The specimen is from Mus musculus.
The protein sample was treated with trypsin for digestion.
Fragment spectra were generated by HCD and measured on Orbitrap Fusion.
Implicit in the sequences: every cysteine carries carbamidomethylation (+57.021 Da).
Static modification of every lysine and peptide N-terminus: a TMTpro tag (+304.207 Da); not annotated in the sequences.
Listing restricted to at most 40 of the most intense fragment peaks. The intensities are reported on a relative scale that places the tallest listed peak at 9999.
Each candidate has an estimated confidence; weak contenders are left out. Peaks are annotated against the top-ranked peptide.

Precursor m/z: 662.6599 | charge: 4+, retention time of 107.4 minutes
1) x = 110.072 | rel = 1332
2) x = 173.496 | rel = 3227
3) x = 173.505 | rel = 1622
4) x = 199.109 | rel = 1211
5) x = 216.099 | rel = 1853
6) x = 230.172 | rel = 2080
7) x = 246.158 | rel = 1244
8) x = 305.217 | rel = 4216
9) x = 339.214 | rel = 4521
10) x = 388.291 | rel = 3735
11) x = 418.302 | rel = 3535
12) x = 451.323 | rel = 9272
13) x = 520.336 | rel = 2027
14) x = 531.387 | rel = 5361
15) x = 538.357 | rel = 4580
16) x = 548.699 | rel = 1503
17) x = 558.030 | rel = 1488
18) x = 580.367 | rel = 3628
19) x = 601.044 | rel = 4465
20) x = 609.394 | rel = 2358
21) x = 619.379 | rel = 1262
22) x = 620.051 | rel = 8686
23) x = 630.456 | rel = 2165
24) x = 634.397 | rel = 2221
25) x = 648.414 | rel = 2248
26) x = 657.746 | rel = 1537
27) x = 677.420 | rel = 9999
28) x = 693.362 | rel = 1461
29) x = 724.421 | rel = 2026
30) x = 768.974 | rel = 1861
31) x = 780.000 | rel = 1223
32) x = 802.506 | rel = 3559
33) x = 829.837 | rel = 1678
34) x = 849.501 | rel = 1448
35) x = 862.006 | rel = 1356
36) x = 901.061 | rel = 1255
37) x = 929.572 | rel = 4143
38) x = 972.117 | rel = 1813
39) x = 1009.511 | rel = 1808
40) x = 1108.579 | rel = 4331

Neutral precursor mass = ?
A neutral mass of 2646.610 Da follows from (m/z − 1.00728) × 4.

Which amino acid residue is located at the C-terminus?
Lysine, written K.

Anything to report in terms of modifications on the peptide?
Nope.

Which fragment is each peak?
y1 (451.323) | y2 (580.367) | y3 (677.420) | y3++ (339.214) | b5++ (780.000) | b5+++ (520.336) | b6+++ (558.030) | b7++ (901.061) | b7+++ (601.044) | b8++ (929.572) | b8+++ (620.051) | b9+++ (657.746) | intact tag (305.217)

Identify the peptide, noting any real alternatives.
{"KKPEYLEGLPEK": 0.99}
Further peaks fit a co-eluting peptide: IIVGDATEKGEAQDASK (4+, m/z 661.88): b2 (531.387) | y2 (538.357) | y3 (609.394) | b3 (630.456) | y4 (724.421) | b5 (802.506)